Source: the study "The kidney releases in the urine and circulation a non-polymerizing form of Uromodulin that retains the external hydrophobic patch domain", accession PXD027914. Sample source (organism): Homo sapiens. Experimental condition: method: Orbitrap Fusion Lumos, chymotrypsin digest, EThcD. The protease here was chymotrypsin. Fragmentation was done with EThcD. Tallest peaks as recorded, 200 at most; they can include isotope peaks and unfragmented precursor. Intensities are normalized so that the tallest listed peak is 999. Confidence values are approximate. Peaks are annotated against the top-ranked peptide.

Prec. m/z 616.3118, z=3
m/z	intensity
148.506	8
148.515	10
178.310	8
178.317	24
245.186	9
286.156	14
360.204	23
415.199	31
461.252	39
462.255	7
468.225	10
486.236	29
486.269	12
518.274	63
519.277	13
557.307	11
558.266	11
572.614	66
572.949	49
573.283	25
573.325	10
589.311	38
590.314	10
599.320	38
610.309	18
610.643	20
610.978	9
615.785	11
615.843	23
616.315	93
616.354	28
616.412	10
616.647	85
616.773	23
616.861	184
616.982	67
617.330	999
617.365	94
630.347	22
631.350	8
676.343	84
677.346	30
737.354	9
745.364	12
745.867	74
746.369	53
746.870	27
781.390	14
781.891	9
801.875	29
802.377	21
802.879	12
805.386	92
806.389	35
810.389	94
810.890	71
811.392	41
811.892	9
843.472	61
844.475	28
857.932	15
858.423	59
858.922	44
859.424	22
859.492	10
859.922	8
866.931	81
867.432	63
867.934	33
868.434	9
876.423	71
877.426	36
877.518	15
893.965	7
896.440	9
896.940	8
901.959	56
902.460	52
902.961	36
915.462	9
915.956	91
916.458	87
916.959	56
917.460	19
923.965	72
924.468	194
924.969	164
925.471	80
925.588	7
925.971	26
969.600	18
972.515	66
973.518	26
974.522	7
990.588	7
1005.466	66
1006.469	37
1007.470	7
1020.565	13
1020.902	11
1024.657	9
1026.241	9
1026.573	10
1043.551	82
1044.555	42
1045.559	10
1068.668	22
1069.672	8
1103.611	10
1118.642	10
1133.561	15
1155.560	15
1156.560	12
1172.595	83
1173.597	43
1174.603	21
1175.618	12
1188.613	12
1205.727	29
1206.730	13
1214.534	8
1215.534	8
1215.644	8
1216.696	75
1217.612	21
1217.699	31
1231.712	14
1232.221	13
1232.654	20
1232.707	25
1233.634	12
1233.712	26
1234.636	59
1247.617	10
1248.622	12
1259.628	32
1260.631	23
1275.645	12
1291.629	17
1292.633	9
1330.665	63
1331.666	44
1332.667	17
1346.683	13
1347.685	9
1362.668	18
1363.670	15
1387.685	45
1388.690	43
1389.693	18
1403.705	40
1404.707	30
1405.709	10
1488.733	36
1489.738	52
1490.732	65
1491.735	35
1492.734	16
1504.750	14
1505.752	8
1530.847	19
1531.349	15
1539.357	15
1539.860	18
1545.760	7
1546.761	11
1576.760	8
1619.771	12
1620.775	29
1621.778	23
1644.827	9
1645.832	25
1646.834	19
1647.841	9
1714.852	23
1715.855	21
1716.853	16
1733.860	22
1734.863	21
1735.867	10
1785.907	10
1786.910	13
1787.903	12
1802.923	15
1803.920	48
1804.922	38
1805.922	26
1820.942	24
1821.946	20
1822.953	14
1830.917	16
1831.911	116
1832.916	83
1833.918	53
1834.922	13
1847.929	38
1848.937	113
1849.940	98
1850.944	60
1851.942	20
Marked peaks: y2 at 245.186, y5 at 573.325, y6 at 630.347, y8 at 859.492, y11 at 1188.613, y12 at 1275.645, y13 at 1346.683, y14 at 1403.705, y15 at 1504.750, y16++ at 781.390, z4 at 486.269, z5 at 557.307, z8 at 843.472, z9 at 972.515, z10 at 1043.551, z11 at 1172.595, z12 at 1259.628, z13 at 1330.665, z14 at 1387.685, z15 at 1488.733, z16 at 1545.760, z17 at 1644.827, b2 at 286.156, b15++ at 737.354, b16++ at 801.875, b17++ at 858.423, c3 at 360.204, c4 at 461.252, c5 at 518.274, c6 at 589.311, c7 at 676.343, c8 at 805.386, c9 at 876.423, c10 at 1005.466, c11 at 1133.561, c13 at 1291.629, c14 at 1362.668, c15 at 1490.732, c15++ at 745.867, c16 at 1619.771, c16++ at 810.389, c17++ at 866.931, z8+H at 844.475, z9+H at 973.518, z10+H at 1044.555, z11+H at 1173.597, z12+H at 1260.631, z13+H at 1331.666, z14+H at 1388.690, z15+H at 1489.738, z16+H at 1546.761, z17+H at 1645.832, p-H2O+++ at 610.309, p+++ at 616.315, p++ at 923.965, c4 iso1 at 462.255, c5 iso1 at 519.277, c6 iso1 at 590.314, p-H2O+++ iso1 at 610.643, p-H2O+++ iso2 at 610.978, p+++ iso1 at 616.647, p+++ iso2 at 616.982, y6 iso1 at 631.350, c7 iso1 at 677.346, c15++ iso1 at 746.369, c15++ iso2 at 746.870, y16++ iso1 at 781.891, b16++ iso1 at 802.377, b16++ iso2 at 802.879, c8 iso1 at 806.389, c16++ iso1 at 810.890, c16++ iso2 at 811.392, c16++ iso3 at 811.892, b17++ iso1 at 858.922, b17++ iso2 at 859.424, b17++ iso3 at 859.922, c17++ iso1 at 867.432, c17++ iso2 at 867.934, c17++ iso3 at 868.434, c9 iso1 at 877.426, z9+H iso1 at 974.522, c10 iso1 at 1006.469, c10 iso2 at 1007.470, z10+H iso1 at 1045.559, z11+H iso1 at 1174.603, c13 iso1 at 1292.633, z13+H iso1 at 1332.667, y13 iso1 at 1347.685, c14 iso1 at 1363.670, z14+H iso1 at 1389.693, y14 iso1 at 1404.707, y14 iso2 at 1405.709, c15 iso1 at 1491.735, c15 iso2 at 1492.734, y15 iso1 at 1505.752, z17+H iso1 at 1646.834, z17+H iso2 at 1647.841
Possible peptides:
- WVGTGASEAEKTGAQELL [very strong]
Mods: none; Mass error: +1.5 ppm; Cleavages seen: 17 of 17; Protein: Gelsolin (GSN, P06396); Taxon: Homo sapiens